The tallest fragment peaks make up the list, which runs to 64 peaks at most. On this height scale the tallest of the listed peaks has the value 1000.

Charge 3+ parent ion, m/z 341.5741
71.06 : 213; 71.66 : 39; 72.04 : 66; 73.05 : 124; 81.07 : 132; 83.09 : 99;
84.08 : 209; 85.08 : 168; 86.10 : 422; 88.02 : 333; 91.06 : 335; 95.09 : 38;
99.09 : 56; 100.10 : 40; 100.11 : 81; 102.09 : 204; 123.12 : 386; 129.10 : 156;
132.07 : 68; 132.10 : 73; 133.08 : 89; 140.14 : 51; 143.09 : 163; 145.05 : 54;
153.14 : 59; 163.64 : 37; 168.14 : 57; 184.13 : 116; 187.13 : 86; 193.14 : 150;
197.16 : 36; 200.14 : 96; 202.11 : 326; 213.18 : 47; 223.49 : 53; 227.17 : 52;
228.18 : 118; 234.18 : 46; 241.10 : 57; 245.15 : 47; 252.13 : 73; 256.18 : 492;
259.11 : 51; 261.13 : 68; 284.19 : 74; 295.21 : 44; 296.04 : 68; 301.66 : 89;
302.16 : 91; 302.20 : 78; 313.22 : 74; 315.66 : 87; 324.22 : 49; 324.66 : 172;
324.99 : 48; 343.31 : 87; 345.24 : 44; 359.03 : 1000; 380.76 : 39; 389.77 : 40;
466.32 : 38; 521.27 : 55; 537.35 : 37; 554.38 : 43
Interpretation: RVPIAKILL (probable, 95%)
Modifications: none | Formula: C49H91N13O10 | Monoisotopic mass: 1021.7012 Da | Precursor error: -0.7 ppm | Intensity explained: 19% | Bond coverage: 5 of 8 | Organism: Homo sapiens | Neutral mass: 1021.700 Da
Ion assignments:
84.08  Imm-K-NH3
86.10  Imm-L/I
132.10  y1
227.17  y2-H2O
228.18  a2
256.18  b2
380.76  b7-H2O++
389.77  b7++
466.32  b4
537.35  b5

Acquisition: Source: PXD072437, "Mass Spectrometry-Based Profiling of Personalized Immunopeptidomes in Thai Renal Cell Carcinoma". Organism(s): Homo sapiens. Recorded for this sample: material: kidney tumour tissue; clinical group: renal cell carcinoma; extract: HLA class I immunopeptides (W6/32 immunoprecipitation); fraction: 6. No protease was added before measurement. Note that the instrument was Q Exactive HF.